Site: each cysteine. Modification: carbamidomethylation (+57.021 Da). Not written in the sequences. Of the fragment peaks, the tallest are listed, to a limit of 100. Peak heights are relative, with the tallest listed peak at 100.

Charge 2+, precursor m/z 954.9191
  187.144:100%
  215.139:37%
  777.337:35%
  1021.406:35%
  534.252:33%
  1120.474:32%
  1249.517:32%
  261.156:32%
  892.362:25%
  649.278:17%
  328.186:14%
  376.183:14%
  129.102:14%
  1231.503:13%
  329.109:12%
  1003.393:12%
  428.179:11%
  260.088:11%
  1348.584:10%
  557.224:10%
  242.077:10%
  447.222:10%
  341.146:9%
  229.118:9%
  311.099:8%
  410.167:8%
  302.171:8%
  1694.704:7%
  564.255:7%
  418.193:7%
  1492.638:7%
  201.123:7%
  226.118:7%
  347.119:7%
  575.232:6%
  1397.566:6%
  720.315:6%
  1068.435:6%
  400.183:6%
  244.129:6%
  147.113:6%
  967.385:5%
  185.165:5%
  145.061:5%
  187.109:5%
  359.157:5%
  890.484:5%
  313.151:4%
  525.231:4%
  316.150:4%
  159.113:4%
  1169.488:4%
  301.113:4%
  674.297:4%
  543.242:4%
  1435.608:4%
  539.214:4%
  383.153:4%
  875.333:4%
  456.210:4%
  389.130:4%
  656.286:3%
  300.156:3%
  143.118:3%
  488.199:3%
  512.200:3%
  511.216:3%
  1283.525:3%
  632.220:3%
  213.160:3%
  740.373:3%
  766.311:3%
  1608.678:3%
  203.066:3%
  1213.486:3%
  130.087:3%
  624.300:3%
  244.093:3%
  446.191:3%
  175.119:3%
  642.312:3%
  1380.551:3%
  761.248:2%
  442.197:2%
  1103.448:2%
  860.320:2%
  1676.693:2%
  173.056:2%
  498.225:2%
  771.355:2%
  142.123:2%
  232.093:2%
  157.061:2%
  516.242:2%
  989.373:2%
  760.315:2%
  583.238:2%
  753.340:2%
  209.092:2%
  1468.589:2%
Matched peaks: 129.10 [y1-H2O], 130.09 [y1-NH3], 145.06 [internal GS], 147.11 [y1], 159.11 [internal SV-CO], 173.06 [internal N[+0.9840]G], 187.11 [internal SV], 187.14 [a2], 201.12 [internal LS], 203.07 [internal SN[+0.9840]], 215.14 [b2], 229.12 [internal VE], 242.08 [internal SN[+0.9840]G-H2O], 244.09 [internal DGA], 244.13 [y2-NH3], 260.09 [internal SN[+0.9840]G], 261.16 [y2], 301.11 [internal ADN], 302.17 [b3], 316.15 [internal LSN[+0.9840]], 328.19 [internal VEV], 347.12 [internal SN[+0.9840]GS], 359.16 [y3-NH3], 376.18 [y3], 389.13 [internal DSAD], 447.22 [y4], 456.21 [b5-H2O], 516.24 [y5-H2O], 534.25 [y5], 543.24 [b6-H2O], 642.31 [b7-H2O], 649.28 [y6], 720.32 [y7], 760.32 [y8-NH3], 771.36 [b8-H2O], 777.34 [y8], 875.33 [y9-NH3], 892.36 [y9], 1003.39 [y10-H2O], 1021.41 [y10], 1103.45 [y11-NH3], 1120.47 [y11], 1231.50 [y12-H2O], 1249.52 [y12], 1348.58 [y13], 1435.61 [y14], 1492.64 [y15], 1676.69 [y17-H2O], 1694.70 [y17]
Ranked matches:
- TLSN[+0.9840]GSVEVEDGADSADNK (0.99)
Theoretical neutral mass: 1907.8232 Da
Mass error: +0.2 ppm
Explained intensity: 74%
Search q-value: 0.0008
Measured neutral mass: 1907.824 Da

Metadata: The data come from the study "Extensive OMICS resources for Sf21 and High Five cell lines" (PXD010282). Organisms in this study: Spodoptera frugiperda and Trichoplusia ni. Sample details: strain: Sf21; material: cells; extract: tryptic peptides, high pH reversed-phase prefractionated; method: MaxQuant Andromeda peak list, HCD FTMS. Protease for the digest: trypsin. Peaks come from MaxQuant's processed lists, in which most multiply charged fragments are given as 1+.